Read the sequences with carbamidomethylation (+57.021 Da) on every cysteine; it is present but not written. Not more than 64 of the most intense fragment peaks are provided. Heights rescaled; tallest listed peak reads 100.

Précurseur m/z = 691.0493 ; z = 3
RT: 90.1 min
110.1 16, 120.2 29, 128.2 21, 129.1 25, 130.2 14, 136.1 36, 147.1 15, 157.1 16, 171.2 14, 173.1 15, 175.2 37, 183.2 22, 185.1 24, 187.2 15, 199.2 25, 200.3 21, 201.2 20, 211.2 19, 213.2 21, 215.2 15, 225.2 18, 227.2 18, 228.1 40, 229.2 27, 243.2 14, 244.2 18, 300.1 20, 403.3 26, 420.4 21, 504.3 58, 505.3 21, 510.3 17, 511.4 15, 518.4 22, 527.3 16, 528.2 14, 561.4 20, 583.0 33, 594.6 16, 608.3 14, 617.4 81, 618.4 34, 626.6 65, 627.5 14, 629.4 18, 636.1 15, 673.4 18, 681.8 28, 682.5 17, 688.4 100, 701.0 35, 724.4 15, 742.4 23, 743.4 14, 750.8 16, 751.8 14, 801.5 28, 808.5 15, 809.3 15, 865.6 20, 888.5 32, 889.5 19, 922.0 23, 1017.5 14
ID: (+43.01)-LSEKELPLTESLALTIDR
Confidence in the match: 0.75
Competing matches: n/a
Neutral mass: 2070.126 Da
Fragment matches: [(175.2, "y1"), (403.3, "y3"), (504.3, "y4"), (617.4, "y5"), (688.4, "y6"), (801.5, "y7"), (888.5, "y8"), (1017.5, "y9"), (157.1, "b1"), (244.2, "b2"), (636.1, "b11²⁺"), (129.1, "a1"), (505.3, "y4 iso1"), (618.4, "y5 iso1"), (889.5, "y8 iso1")]

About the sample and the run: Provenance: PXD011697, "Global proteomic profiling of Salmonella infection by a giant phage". Biological source: Salmonella phage SPN3US. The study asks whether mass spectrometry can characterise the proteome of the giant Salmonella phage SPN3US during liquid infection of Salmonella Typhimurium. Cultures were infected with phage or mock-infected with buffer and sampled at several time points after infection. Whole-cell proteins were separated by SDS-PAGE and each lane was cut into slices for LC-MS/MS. Recorded for this sample: material: cells; medium: M9CA medium with glucose. Cleavage enzyme: trypsin. The experiment used Orbitrap Fusion Lumos as its mass spectrometer. Fragment masses are of low resolution, good to about 0.5 m/z.